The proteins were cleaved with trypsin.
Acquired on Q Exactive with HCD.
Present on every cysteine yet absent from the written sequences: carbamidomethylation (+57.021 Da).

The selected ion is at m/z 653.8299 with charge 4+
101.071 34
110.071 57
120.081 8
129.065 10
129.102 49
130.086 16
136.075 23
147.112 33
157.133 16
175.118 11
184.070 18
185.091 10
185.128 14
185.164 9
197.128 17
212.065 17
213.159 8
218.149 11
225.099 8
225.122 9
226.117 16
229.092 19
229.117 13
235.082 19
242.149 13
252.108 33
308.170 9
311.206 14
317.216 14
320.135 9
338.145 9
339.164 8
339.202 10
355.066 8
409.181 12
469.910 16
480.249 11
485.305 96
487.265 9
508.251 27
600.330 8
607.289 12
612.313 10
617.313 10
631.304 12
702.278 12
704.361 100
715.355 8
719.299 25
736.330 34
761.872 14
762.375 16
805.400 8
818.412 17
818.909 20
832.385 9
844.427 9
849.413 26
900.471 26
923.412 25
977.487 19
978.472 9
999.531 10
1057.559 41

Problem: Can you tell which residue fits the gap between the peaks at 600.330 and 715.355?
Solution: A gap of 115.025 fits aspartate (D), residue mass 115.027.

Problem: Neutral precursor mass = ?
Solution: M = (m/z − 1.00728) × 4 = 2611.290 Da.

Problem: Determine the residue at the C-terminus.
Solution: Lysine, written K.

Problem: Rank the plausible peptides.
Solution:
1. NNGLHAEIQIDPSSHVGKDDPAGIK: almost certain, 99%

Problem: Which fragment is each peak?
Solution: immonium Q at 101.071, immonium H at 110.071, int AG at 129.065, y1-H2O+ at 129.102, y1-NH3+ at 130.086, y1+ at 147.112, int PS at 185.091, b2-NH3+ at 212.065, int PAG at 226.117, b2+ at 229.092, int ID at 229.117, int IQ at 242.149, int GLH at 308.170, y3+ at 317.216, int HAE-H2O at 320.135, int HAE at 338.145, int PAGI at 339.202, int PSSH at 409.181, y14+++ at 469.910, y5+ at 485.305, y15+++ at 508.251, y6+ at 600.330, b6+ at 607.289, y12++ at 612.313, y14++ at 704.361, y7+ at 715.355, b7-NH3+ at 719.299, b7+ at 736.330, y15++ at 761.872, y15++ iso1 at 762.375, y16++ at 818.412, y16++ iso1 at 818.909, b8-NH3+ at 832.385, b8+ at 849.413, y9+ at 900.471, y10+ at 999.531

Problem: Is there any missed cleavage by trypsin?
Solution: The missed-cleavage count is 1, with no cut after K18.